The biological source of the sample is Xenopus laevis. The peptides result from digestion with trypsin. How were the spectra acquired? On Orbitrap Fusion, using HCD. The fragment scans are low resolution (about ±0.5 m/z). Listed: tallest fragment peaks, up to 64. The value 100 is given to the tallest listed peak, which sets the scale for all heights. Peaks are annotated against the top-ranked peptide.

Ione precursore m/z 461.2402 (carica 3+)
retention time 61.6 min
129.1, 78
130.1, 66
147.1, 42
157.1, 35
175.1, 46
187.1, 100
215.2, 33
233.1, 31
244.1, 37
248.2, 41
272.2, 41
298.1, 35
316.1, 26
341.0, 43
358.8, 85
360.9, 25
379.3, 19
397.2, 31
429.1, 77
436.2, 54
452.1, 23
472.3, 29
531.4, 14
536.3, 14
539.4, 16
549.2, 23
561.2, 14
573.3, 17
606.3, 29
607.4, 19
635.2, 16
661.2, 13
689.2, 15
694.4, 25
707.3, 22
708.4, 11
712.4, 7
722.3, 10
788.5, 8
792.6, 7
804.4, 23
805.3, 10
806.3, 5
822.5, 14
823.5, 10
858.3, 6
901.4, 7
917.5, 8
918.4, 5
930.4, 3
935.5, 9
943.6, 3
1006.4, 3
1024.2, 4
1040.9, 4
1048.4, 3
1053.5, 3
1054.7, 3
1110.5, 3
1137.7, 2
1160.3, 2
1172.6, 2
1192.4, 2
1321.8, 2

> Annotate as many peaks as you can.
147.1 is y1+, 248.2 is y2+, 379.3 is y3+, 436.2 is y4+, 549.2 is y5+, 606.3 is y6+, 707.3 is y7+, 822.5 is y8+, 935.5 is y9+, 215.2 is b2+, 316.1 is b3+, 129.1 is y1-H2O+, 531.4 is y5-H2O+, 689.2 is y7-H2O+, 804.4 is y8-H2O+, 917.5 is y9-H2O+, 1048.4 is y10-H2O+, 298.1 is b3-H2O+, 429.1 is b4-H2O+, 187.1 is a2+, 708.4 is y7+ 13C, 805.3 is y8-H2O+ 13C, 918.4 is y9-H2O+ 13C

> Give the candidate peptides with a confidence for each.
TLTMIDTGIGMTK (firm)

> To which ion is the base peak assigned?
The peak at m/z 187.1 is a2+: the first 2 residues (TL), charge 1+, minus CO.

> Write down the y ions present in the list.
y1, y2, y3, y4, y5, y6, y7, y8 and y9.

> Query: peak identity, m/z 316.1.
It is b3+ at m/z 316.1: the first 3 residues (TLT), charge 1+.